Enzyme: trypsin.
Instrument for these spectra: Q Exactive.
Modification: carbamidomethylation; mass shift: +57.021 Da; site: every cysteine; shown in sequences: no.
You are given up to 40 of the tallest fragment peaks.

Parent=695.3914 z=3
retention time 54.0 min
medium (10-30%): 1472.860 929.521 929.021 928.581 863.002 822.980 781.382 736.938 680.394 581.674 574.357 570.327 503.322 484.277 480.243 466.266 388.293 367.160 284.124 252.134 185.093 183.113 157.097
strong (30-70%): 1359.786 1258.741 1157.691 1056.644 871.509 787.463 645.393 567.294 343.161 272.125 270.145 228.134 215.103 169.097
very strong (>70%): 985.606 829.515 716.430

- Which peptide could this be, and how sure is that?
  1. AGVDPATLTTTAGVLAAADKIK (0.99)

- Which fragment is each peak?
  157.097: int GV
169.097: int PA
215.103: int VD
228.134: b_3
252.134: int PAT-18
270.145: int PAT
272.125: int GVD
284.124: int DPA
343.161: b_4
388.293: y_3
484.277: int PATLT
503.322: y_4
574.357: y_5
645.393: y_6
680.394: y_14^2+
716.430: y_7
736.938: y_15^2+
787.463: y_16^2+
822.980: y_17^2+
829.515: y_8
863.002: y_18-17^2+
871.509: y_18^2+
928.581: y_9
929.021: y_19^2+
929.521: y_19^2+ iso1
985.606: y_10
1056.644: y_11
1157.691: y_12
1258.741: y_13
1359.786: y_14
1472.860: y_15

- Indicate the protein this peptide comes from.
  Sugar transporter sugar binding protein (FRAAL0960, Q0RS39), residues 188 to 209.